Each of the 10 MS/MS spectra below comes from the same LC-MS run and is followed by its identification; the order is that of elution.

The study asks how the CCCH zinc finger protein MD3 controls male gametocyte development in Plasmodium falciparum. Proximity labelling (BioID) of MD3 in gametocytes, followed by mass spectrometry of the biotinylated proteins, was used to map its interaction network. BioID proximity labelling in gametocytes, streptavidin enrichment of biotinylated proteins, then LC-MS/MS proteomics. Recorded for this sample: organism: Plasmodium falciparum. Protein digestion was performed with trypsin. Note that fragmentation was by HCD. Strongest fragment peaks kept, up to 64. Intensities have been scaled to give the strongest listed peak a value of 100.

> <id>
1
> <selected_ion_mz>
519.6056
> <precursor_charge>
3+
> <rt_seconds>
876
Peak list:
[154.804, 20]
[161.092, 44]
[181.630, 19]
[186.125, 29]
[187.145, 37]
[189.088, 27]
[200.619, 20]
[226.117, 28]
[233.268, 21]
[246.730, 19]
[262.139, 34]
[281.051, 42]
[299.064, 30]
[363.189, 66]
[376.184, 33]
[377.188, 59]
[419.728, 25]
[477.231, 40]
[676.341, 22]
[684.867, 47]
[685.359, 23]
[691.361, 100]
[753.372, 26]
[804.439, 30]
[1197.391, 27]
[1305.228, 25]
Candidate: STGKQNHITITNDK
Posterior probability: 0.90
Could also be: none
Ion assignments: 161.09: a2+, 186.13: GK internal, 189.09: b2+, 262.14: y2+, 376.18: y3+, 377.19: b7++, 477.23: y4+, 676.34: y12-NH3++, 684.87: y12++, 691.36: y6+, 753.37: b7+, 804.44: y7+

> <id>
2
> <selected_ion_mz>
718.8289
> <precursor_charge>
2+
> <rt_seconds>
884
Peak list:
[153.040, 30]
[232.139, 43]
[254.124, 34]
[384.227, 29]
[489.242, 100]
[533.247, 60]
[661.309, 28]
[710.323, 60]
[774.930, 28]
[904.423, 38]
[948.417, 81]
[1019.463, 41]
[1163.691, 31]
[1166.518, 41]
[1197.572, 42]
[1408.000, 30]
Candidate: NRFDQTADQEGR
Posterior probability: 0.90
Could also be: none
Ion assignments: 232.14: y2+, 254.12: b2-NH3+, 489.24: y4+, 533.25: b4+, 661.31: b5+, 710.32: precursor-NH3++, 904.42: y8+, 948.42: b8+, 1166.52: y10+

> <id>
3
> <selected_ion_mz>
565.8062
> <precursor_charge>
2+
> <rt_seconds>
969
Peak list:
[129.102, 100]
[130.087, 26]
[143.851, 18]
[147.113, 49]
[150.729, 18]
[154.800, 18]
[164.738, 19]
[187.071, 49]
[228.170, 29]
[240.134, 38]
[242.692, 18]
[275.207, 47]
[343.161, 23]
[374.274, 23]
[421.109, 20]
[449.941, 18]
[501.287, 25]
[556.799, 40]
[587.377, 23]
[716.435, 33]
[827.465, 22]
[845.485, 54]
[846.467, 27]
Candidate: EGVEENVVKK
Posterior probability: 0.99
Could also be: none
Ion assignments: 129.10: y1-H2O+, 130.09: y1-NH3+, 147.11: y1+, 187.07: b2+, 228.17: VK internal, 275.21: y2+, 343.16: ENV internal, 374.27: y3+, 501.29: y9++, 556.80: precursor-H2O++, 587.38: y5+, 716.44: y6+, 827.47: y7-H2O+, 845.49: y7+

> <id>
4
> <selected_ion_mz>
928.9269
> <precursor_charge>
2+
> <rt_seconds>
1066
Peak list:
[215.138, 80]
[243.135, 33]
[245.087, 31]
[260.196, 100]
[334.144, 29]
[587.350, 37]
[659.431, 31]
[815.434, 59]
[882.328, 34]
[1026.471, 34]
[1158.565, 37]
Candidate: EINNNNDNNNNNNVLK
Posterior probability: 0.90
Could also be: none
Ion assignments: 215.14: a2+, 243.14: b2+, 260.20: y2+, 587.35: y5+, 815.43: y7+

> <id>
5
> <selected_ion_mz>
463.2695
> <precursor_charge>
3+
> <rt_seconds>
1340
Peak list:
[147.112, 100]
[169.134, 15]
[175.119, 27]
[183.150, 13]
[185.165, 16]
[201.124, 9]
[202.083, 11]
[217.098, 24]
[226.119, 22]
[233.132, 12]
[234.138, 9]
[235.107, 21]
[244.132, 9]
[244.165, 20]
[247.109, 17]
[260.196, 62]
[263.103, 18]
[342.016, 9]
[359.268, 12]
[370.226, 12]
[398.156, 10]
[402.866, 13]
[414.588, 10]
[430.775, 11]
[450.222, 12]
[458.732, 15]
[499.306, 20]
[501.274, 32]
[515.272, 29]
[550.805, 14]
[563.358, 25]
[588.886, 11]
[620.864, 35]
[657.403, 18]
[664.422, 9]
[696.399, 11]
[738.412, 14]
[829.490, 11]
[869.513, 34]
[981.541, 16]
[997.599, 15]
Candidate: FDKKGPNEIVLK
Posterior probability: 0.99
Could also be: none
Ion assignments: 147.11: y1+, 235.11: a2+, 260.20: y2+, 263.10: b2+, 359.27: y3+, 450.22: b8-NH3++, 458.73: b8++, 499.31: y9++, 501.27: b4-H2O+, 515.27: b9++, 563.36: y10++, 620.86: y11++, 869.51: y8+, 997.60: y9+

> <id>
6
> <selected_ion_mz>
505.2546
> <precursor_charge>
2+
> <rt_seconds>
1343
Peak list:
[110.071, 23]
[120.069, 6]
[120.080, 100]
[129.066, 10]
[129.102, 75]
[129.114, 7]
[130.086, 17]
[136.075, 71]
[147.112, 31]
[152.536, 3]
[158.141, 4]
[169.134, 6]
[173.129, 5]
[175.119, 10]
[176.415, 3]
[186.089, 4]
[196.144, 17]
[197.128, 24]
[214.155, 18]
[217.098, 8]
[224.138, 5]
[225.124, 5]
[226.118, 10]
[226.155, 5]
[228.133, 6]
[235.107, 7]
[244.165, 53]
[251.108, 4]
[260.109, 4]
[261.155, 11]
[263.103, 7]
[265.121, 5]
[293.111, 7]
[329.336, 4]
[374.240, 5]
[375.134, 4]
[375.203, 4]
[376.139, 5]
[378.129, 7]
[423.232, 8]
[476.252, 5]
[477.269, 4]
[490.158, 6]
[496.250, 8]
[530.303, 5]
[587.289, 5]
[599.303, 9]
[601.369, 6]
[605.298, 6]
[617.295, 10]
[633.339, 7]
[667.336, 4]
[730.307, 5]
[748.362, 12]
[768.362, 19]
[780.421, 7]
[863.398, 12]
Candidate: QIYETMPK
Posterior probability: 0.99
Could also be: none
Ion assignments: 129.10: y1-H2O+, 130.09: y1-NH3+, 136.08: Imm-Y, 147.11: y1+, 214.16: a2+, 224.14: b2-H2O+, 225.12: b2-NH3+, 226.16: y2-H2O+, 244.17: y2+, 375.20: y3+, 476.25: y4+, 496.25: precursor-H2O++, 587.29: y5-H2O+, 605.30: y5+, 617.30: b5-H2O+, 768.36: y6+, 863.40: b7+

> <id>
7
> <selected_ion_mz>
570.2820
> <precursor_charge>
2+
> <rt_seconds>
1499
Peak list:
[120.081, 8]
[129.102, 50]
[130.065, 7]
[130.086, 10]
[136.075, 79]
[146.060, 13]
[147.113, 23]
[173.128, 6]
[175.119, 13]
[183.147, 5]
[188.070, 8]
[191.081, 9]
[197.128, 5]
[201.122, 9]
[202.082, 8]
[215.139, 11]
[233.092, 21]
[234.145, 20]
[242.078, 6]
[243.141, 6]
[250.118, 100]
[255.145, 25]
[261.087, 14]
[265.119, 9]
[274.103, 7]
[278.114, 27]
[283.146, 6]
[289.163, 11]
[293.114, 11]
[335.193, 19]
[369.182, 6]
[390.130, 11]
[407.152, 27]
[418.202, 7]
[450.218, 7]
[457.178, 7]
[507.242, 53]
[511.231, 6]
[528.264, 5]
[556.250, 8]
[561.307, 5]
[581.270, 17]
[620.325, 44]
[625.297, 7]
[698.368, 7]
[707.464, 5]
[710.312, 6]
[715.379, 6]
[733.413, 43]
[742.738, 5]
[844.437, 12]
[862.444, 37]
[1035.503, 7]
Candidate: NYELIGDTSK
Posterior probability: 0.99
Could also be: none
Ion assignments: 129.10: y1-H2O+, 130.09: y1-NH3+, 136.08: Imm-Y, 147.11: y1+, 234.15: y2+, 250.12: a2+, 261.09: b2-NH3+, 265.12: YE-CO internal, 274.10: GDT internal, 278.11: b2+, 293.11: YE internal, 335.19: y3+, 390.13: b3-NH3+, 407.15: b3+, 450.22: y4+, 507.24: y5+, 620.33: y6+, 733.41: y7+, 844.44: y8-H2O+, 862.44: y8+

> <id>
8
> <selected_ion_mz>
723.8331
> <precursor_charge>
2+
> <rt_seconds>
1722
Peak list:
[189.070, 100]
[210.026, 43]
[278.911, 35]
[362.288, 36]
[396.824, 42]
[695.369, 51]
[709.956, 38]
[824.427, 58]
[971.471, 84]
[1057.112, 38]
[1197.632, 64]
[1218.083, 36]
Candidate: MGESAFESANIYK
Posterior probability: 0.90
Could also be: none
Ion assignments: 189.07: b2+, 695.37: y6+, 824.43: y7+, 971.47: y8+

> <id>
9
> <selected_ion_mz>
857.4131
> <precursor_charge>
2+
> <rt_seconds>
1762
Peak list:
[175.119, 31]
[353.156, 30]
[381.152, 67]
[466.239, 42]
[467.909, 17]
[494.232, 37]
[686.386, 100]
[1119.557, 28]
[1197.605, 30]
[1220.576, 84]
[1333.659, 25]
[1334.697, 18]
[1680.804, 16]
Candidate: GGEHITGNFDPTALER
Posterior probability: 0.90
Could also be: none
Ion assignments: 175.12: y1+, 353.16: a4+, 381.15: b4+, 466.24: y8-NH3++, 494.23: b5+, 686.39: y6+, 1119.56: y10+, 1220.58: y11+, 1333.66: y12+

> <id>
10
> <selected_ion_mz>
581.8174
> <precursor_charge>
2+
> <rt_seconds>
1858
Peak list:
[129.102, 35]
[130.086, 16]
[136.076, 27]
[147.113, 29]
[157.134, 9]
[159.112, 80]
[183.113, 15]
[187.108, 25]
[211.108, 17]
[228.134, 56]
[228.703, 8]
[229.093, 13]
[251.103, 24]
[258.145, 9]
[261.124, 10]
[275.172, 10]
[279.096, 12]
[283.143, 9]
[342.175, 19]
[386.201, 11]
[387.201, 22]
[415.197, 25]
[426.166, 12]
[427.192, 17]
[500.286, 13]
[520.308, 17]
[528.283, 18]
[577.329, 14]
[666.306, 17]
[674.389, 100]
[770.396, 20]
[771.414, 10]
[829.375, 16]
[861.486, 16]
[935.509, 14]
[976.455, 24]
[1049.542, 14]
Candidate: LNNFPGPYIK
Posterior probability: 0.99
Could also be: none
Ion assignments: 129.10: y1-H2O+, 130.09: y1-NH3+, 136.08: Imm-Y, 147.11: y1+, 211.11: b2-NH3+, 228.13: b2+, 229.09: NN internal, 261.12: PY internal, 342.18: b3+, 415.20: PGPY internal, 520.31: y4+, 528.28: PGPYI internal, 577.33: y5+, 674.39: y6+, 935.51: y8+, 1049.54: y9+